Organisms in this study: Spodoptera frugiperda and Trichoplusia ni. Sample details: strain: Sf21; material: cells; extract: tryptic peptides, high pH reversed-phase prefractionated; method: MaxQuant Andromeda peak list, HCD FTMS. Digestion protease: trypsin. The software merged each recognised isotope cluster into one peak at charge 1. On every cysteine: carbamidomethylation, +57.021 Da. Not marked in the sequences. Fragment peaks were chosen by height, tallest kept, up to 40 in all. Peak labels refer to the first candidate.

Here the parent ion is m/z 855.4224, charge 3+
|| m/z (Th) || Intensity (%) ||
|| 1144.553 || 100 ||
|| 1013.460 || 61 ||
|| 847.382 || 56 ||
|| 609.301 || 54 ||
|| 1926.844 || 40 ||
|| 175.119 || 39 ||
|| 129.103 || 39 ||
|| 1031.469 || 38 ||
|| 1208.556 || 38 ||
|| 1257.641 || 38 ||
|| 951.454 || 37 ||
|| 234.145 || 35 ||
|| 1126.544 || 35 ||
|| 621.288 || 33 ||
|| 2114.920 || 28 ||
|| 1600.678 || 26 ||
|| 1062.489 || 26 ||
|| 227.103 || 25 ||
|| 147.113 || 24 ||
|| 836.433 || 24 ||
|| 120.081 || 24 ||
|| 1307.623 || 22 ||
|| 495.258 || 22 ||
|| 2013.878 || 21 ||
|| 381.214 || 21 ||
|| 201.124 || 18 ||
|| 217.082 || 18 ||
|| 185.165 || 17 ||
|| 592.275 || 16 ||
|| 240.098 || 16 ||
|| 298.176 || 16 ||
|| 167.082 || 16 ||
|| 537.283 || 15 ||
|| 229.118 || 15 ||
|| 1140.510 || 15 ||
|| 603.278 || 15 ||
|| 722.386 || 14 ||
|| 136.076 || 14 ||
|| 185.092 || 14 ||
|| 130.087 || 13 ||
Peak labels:
120.081  imm(F)
129.103  y1-H2O
130.087  y1-NH3
147.113  y1
167.082  int PS-H2O
185.092  int PS
201.124  int SI
217.082  int SE
227.103  int EP
229.118  int VE
234.145  y2
298.176  int PSI
381.214  y3
495.258  y4
592.275  y5-NH3
603.278  b5-H2O
609.301  y5
621.288  b5
722.386  y6
836.433  y7
847.382  b7
951.454  y8
1013.460  b9-H2O
1031.469  b9
1062.489  y9-NH3
1126.544  b10-H2O
1144.553  b10
1208.556  y10
1257.641  b11
1307.623  y11
Potential peptides:
- KEFSEPEPSIIVEQDNINNFSK | 0.99
Modified residues: none; Precursor mass error: +0.5 ppm; Share of listed intensity explained: 80%; Backbone bonds with an ion: 14 of 21; Protein: SFRICE_004594 (LOC118273048, A0A2H1WNV0); Residues: 89-110; Neutral mass: 2563.245 Da